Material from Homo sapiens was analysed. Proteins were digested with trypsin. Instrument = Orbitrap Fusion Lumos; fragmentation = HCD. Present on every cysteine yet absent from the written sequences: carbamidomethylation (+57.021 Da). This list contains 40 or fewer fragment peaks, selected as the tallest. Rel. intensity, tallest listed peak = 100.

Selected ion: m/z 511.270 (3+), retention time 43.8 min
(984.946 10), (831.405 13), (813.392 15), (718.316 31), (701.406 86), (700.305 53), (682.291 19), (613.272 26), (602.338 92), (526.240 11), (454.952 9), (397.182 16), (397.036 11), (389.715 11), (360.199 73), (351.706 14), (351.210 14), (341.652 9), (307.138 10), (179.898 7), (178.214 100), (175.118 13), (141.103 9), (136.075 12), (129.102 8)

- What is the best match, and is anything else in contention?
  HSATFSSIVK(+114.04)GQR
Confidence: 99%

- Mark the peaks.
  175.118 y1
307.138 b6-18^2+
351.210 y5^2+
360.199 y3
397.182 b4
526.240 b5-18
602.338 y4
613.272 b6-18
700.305 b7-18
701.406 y5
718.316 b7
813.392 b8-18
831.405 b8

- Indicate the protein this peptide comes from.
  Microtubule-associated protein 1S (MAP1S, Q66K74), residues 64 to 76.

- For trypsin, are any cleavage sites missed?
  None were missed.

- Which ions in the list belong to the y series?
  y1, y3, y4 and y5.